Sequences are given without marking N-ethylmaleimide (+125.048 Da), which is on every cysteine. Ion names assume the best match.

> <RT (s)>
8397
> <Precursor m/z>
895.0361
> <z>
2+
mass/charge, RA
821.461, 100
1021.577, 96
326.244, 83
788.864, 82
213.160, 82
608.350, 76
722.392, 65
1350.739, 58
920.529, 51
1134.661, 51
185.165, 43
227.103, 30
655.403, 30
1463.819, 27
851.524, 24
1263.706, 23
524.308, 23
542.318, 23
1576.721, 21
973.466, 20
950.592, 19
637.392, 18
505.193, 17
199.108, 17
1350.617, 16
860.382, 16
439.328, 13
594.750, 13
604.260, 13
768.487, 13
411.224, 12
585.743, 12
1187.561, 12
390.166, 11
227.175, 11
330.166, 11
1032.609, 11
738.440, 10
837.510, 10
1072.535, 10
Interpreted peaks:
185.165 → a2
213.160 → b2
227.175 → int LI
326.244 → b3
330.166 → int ISE
439.328 → b4
608.350 → y6
637.392 → b6-H2O
655.403 → b6
722.392 → y7
768.487 → b7
821.461 → y8
851.524 → b8-H2O
920.529 → y9
950.592 → b9-H2O
1021.577 → y10
1134.661 → y11
1263.706 → y12
1350.739 → y13
1463.819 → y14
Candidate peptides:
1) VLIISELTVVNPGAEVK[+8.0142] (99%)
Mods: a heavy SILAC label on K17 | Molecular formula: C75[13C]6H141N17[15N]2O25 | Monoisotopic mass: 1788.0488 Da | Error: +4.9 ppm | Backbone bonds with an ion: 10 of 16 | Protein: Replication protein A 70 kDa DNA-binding subunit (RPA1, Q24492) | Precursor neutral mass: 1788.058 Da

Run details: Sample organism: Drosophila melanogaster. Sample details: strain: S2R+; material: cells; silac mix: Hakai knockdown (heavy) vs lacZ control knockdown (light), forward. The protease used was trypsin. Fragmentation was carried out by HCD, with Q Exactive Plus as the instrument.